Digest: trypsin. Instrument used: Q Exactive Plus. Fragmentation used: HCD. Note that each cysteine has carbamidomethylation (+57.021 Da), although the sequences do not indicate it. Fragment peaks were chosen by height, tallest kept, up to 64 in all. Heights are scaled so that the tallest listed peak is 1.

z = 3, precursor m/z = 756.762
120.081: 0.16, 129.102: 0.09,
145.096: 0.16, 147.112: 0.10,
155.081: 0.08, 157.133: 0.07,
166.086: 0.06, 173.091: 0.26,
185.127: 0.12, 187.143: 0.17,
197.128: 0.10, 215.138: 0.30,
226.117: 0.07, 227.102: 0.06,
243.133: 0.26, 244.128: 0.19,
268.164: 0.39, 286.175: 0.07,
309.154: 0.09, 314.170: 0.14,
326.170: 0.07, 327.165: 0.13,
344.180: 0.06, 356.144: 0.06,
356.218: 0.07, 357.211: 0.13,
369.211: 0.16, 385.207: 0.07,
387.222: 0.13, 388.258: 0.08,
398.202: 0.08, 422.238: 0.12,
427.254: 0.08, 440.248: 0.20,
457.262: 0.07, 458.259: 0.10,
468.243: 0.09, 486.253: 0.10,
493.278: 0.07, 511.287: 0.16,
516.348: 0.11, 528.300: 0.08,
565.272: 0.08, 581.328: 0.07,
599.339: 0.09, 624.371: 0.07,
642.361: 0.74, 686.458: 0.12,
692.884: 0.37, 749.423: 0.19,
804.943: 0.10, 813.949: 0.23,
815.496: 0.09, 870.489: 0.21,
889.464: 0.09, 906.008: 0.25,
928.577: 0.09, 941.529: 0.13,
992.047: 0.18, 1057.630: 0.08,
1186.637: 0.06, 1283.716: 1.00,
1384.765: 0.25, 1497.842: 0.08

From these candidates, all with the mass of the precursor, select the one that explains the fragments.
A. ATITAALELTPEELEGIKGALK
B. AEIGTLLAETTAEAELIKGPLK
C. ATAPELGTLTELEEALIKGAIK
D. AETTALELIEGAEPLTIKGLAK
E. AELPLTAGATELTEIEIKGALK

A = ATITAALELTPEELEGIKGALK. Matched b and y fragment ions: 22 for A, 2 for B, 5 for C, 3 for D and 4 for E.

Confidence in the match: firm
Annotation: 147.11 [y(1)], 388.26 [y(4)], 516.35 [y(5)], 686.46 [y(7)], 815.50 [y(8)], 928.58 [y(9)], 1057.63 [y(10)], 1283.72 [y(12)], 642.36 [y(12)++], 1384.77 [y(13)], 692.88 [y(13)++], 1497.84 [y(14)], 749.42 [y(14)++], 813.95 [y(15)++], 870.49 [y(16)++], 906.01 [y(17)++], 941.53 [y(18)++], 992.05 [y(19)++], 173.09 [b(2)], 286.18 [b(3)], 387.22 [b(4)], 458.26 [b(5)], 129.10 [y(1)-H2O], 804.94 [y(15)-H2O++], 155.08 [b(2)-H2O], 268.16 [b(3)-H2O], 369.21 [b(4)-H2O], 440.25 [b(5)-H2O], 511.29 [b(6)-H2O], 624.37 [b(7)-H2O], 145.10 [a(2)], 157.13 [internal-AL-CO], 185.13 [internal-AL], 187.14 [internal-TI-CO], 197.13 [internal-TI-H2O], 215.14 [internal-TI], 226.12 [internal-TAA-H2O], 227.10 [internal-PE], 243.13 [internal-LE], 244.13 [internal-TAA], 314.17 [internal-ALE], 326.17 [internal-ELT-H2O], 344.18 [internal-ELT], 356.14 [internal-PEE], 356.22 [internal-LEL], 357.21 [internal-ITAA], 385.21 [internal-AALE], 427.25 [internal-ALEL], 457.26 [internal-LELT]